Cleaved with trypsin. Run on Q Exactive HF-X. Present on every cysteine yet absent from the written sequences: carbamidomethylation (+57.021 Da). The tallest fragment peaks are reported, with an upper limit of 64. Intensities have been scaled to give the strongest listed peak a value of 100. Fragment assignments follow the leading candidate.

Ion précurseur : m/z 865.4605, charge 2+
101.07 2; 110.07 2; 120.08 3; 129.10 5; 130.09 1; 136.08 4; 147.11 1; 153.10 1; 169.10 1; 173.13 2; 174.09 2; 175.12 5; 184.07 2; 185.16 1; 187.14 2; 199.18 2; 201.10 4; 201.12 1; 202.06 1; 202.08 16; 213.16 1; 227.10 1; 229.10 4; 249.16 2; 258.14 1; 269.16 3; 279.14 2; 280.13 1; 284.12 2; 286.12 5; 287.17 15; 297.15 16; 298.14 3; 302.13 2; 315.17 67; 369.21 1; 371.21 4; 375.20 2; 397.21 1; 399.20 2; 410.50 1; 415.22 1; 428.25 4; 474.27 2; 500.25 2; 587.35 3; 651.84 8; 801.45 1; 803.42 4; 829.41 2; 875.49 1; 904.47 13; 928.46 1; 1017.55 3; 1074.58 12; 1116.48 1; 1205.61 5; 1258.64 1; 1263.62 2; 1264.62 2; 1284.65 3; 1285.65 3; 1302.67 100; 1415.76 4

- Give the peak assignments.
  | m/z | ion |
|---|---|
| 1302.67 | y12 |
| 315.17 | b3 |
| 202.08 | b2 |
| 297.15 | b3-H2O |
| 287.17 | a3 |
| 904.47 | y8 |
| 1074.58 | y10 |
| 651.84 | y12(2+) |
| 175.12 | y1 |
| 286.12 | int(PMG) |
| 1205.61 | y11 |
| 428.25 | b4 |
| 803.42 | y7 |
| 201.10 | int(PM-CO) |
| 229.10 | int(PM) |
| 1415.76 | y13 |
| 587.35 | y5 |
| 1285.65 | y12-NH3 |
| 298.14 | b3-NH3 |
| 1284.65 | y12-H2O |
| 1017.55 | y9 |
| 174.09 | a2 |
| 184.07 | b2-H2O |
| 375.20 | y3 |
| 500.25 | int(PMGIT) |
| 474.27 | y4 |
| 399.20 | int(IPMG) |
| 173.13 | int(SL-CO) |
| 201.12 | int(SL) |
| 213.16 | int(IV) |
| 185.16 | int(IV-CO) |

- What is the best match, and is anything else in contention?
  NSLIPMGITSEIVAER, 0.99

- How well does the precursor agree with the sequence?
  The calculated m/z comes out at 865.4613, for an error of -0.9 ppm.

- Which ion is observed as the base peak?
  m/z 1302.67 is labelled y12, which refers to the last 12 residues (PMGITSEIVAER), charge 1+.